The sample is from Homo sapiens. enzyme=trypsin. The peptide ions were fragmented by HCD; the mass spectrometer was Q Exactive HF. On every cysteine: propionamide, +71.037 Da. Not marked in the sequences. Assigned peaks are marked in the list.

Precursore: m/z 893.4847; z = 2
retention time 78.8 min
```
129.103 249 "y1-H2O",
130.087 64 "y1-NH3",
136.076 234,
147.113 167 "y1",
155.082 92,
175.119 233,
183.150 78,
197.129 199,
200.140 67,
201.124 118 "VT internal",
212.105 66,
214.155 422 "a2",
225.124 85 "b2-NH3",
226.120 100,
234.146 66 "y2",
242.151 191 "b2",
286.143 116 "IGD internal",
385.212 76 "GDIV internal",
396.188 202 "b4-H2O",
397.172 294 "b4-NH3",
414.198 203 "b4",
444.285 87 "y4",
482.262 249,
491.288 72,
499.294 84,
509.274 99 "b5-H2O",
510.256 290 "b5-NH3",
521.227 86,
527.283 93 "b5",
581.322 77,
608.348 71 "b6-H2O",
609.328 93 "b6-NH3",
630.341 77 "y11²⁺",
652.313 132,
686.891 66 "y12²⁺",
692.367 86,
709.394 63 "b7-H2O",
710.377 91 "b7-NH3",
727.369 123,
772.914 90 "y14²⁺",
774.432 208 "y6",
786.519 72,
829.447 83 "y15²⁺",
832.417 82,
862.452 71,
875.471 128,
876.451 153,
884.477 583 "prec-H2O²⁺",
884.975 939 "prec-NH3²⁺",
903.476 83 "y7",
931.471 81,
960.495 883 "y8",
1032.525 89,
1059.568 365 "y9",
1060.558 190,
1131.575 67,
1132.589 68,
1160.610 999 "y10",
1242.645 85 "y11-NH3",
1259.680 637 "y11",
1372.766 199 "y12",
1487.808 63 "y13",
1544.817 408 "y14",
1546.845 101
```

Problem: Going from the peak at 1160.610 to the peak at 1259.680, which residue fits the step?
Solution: Peak-to-peak difference 99.070; matches valine (V), residue mass 99.068.

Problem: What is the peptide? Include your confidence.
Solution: QIGDIVTVGECRPLSK
Certainty: 0.99
Alternatives: none in contention

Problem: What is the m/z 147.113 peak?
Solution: At m/z 147.113: y1, corresponding to the last residue (K), charge 1+.

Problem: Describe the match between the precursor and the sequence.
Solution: The calculated m/z is 893.4800, so the error is +5.2 ppm.

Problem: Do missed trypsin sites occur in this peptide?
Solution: None were missed.

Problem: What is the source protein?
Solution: Small ribosomal subunit protein uS17 (RPS11, P62280), residues 121 to 136.